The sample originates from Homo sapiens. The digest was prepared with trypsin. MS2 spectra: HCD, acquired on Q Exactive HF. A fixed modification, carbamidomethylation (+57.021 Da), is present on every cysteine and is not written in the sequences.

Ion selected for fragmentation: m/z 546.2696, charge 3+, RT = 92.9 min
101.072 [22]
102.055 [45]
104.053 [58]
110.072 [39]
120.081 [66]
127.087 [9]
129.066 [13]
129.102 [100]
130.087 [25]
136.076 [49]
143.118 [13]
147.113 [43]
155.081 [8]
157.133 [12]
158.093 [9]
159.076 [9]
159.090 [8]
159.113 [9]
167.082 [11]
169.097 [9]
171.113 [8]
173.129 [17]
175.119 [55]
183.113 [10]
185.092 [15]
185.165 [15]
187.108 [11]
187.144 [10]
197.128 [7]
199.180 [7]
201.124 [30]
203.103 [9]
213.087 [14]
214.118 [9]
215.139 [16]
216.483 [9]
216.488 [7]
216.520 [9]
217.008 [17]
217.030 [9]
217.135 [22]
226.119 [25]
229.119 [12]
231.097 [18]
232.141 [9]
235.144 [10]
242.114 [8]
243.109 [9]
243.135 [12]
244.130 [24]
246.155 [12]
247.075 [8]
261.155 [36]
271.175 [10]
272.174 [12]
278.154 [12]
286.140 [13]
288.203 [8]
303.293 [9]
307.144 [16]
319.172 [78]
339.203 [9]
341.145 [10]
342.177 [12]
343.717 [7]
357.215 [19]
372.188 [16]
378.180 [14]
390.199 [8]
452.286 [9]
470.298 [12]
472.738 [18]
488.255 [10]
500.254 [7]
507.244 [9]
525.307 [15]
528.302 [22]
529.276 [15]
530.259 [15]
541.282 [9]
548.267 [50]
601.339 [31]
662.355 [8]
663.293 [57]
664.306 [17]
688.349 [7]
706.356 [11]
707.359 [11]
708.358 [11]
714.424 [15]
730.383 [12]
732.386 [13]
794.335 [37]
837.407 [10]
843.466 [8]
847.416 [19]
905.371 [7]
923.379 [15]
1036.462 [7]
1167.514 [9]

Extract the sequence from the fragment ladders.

Precursor at m/z 546.2696 and 3+, hence neutral mass 1635.787 Da.

y-ion series, C-terminus onward, starting at 19.018 (water plus a proton):
y1 147.113: +128.095 = K
y2 261.155: +114.042 = N
y3 390.199: +129.044 = E
y5 548.267: +158.068 = a gap that may be A + S, or G + T (this step gives no order)
y6 663.293: +115.026 = D
y7 794.335: +131.042 = M
y8 923.379: +129.044 = E
y9 1036.462: +113.083 = L/I
y10 1167.514: +131.052 = M
Interval from the last y ion to the full peptide (MH+): 469.28 = a gap (residues unknown)

Start at 1.007 (a proton) and follow the b series from the N-terminus:
b2 229.119: +228.112 = a gap that may be D + L/I, or E + V, or M + P (this step gives no order)
b3 357.215: +128.096 = K
b4 470.298: +113.083 = L/I
b5 601.339: +131.041 = M
b6 714.424: +113.085 = L/I
b7 843.466: +129.042 = E

So far the sequence reads [228.112]KLMLEMD[158.068]ENK, with masses in place of the unread parts. Mass does not tell L from I, so L stands for either.

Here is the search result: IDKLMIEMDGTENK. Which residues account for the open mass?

Gap 228.112 -> ID (228.111)
Gap 158.068 -> GT (158.069)
Its calculated mass is 1635.785 Da, and the precursor gives 1635.787.

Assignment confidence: 0.99
Annotated peaks: 102.055: E immonium | 104.053: M immonium | 129.102: y1-H2O+ | 130.087: y1-NH3+ | 147.113: y1+ | 201.124: a2+ | 229.119: b2+ | 244.130: y2-NH3+ | 261.155: y2+ | 339.203: b3-H2O+ | 357.215: b3+ | 372.188: y3-H2O+ | 390.199: y3+ | 452.286: b4-H2O+ | 470.298: b4+ | 488.255: int(DKLM) | 530.259: y5-H2O+ | 548.267: y5+ | 601.339: b5+ | 663.293: y6+ | 714.424: b6+ | 794.335: y7+ | 843.466: b7+ | 905.371: y8-H2O+ | 923.379: y8+ | 1036.462: y9+ | 1167.514: y10+